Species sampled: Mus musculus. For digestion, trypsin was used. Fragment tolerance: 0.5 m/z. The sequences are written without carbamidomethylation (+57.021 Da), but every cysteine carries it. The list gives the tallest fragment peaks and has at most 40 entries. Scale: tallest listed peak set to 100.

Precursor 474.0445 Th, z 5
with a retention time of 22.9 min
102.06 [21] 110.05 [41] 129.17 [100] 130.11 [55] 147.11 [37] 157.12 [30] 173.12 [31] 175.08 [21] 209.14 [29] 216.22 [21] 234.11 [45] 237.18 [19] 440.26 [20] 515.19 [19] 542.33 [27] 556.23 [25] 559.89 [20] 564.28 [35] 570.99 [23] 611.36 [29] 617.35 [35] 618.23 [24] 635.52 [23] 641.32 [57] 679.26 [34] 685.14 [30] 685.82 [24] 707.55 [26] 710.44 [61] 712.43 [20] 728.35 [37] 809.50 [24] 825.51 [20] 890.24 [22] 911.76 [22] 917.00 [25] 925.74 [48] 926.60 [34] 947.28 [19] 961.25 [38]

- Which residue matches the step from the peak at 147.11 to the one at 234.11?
  The two peaks differ by 87.00; this matches serine (S), residue mass 87.03.

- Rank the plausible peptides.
  LAEERPEKGSEQERPPEAVSK (99%)

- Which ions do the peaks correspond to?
  129.17: y1-H2O, 234.11: y2, 728.35: y19+++, 147.11: y1, 157.12: a2, 685.14: y18+++, 707.55: y13++, 635.52: y11++, 570.99: y10++, 216.22: y2-H2O, 825.51: b7, 515.19: y5-H2O

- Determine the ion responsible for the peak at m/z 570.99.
  m/z 570.99: y10++, the last 10 residues (QERPPEAVSK), charge 2+.